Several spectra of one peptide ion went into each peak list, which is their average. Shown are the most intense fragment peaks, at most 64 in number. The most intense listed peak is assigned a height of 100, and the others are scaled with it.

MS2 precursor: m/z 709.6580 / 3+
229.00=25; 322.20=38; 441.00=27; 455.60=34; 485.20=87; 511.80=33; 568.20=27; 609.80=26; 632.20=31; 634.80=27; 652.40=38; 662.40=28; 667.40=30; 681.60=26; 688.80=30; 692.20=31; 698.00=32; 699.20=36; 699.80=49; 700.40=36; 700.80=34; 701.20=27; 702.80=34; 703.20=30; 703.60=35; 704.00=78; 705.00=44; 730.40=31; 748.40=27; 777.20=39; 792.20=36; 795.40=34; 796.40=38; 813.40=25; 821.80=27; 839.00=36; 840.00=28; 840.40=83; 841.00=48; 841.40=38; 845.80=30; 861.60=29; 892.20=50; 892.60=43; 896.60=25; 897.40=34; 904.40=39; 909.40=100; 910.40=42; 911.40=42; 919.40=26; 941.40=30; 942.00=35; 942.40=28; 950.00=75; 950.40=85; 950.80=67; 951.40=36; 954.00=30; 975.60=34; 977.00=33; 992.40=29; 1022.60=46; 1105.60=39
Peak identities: 909.40 (y6), 485.20 (y3), 950.40 (y15++), 704.00 (parent-H2O+++), 699.80 (y10++), 1022.60 (y7), 892.60 (y14++), 910.40 (y6 isotope), 1105.60 (b10), 322.20 (y2), 795.40 (y5), 977.00 (b16++), 632.20 (y4), 730.40 (b7), 941.40 (y15-NH3++ or y15-H2O++), 992.40 (b9), 861.60 (b8), 821.80 (b14++), 568.20 (y8++), 748.40 (b13++), 609.80 (b11++), 229.00 (b2)
Candidates:
1. DLDADTVMMLINYM[Oxidation]YFR, 0.99
Mods: oxidation on M14
Chemical formula: C94H143N21O29S3
Explained intensity: 38%
Bonds covered: 12 of 16
Order not fixed by the main ion series: D1-L2, A4-V7

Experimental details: The material is from Danio rerio. Fragmentation = CID. Fragment masses are of low resolution, good to about 0.5 m/z.